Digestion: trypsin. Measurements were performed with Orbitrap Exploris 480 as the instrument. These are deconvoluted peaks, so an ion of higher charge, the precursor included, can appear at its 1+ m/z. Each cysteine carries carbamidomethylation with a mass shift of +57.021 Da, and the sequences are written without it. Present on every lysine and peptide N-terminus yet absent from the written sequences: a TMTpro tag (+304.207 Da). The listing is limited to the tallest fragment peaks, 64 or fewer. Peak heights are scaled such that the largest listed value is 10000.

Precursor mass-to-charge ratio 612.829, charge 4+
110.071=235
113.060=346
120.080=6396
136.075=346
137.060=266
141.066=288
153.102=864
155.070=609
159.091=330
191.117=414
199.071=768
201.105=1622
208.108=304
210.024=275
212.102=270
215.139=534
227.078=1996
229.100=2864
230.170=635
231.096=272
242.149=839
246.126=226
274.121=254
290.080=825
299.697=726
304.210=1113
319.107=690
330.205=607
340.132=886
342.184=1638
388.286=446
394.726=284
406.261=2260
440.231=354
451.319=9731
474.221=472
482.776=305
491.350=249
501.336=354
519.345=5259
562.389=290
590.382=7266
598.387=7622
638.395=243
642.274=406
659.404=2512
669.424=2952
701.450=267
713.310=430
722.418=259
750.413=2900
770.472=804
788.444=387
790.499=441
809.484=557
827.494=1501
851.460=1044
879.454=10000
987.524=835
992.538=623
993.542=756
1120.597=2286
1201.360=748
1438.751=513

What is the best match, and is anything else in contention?
TIACEIQPMLCGTAFK (prob. 0.99)

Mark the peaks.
[(120.080, "Imm-F"), (201.105, "int(PM-CO)"), (229.100, "int(PM)"), (242.149, "int(IQ)"), (246.126, "int(LC-CO)"), (274.121, "int(LC)"), (290.080, "int(CE)"), (299.697, "y2++"), (319.107, "int(CGT)"), (342.184, "int(PML)"), (406.261, "b1"), (451.319, "y1"), (491.350, "a2"), (501.336, "b2-H2O"), (519.345, "b2"), (562.389, "a3"), (590.382, "b3"), (598.387, "y2"), (669.424, "y3"), (722.418, "a4"), (750.413, "b4"), (770.472, "y4"), (809.484, "y5-H2O"), (827.494, "y5"), (851.460, "a5"), (879.454, "b5"), (987.524, "y6"), (992.538, "b6"), (993.542, "b6 iso1"), (1120.597, "b7"), (1438.751, "y10-H2O")]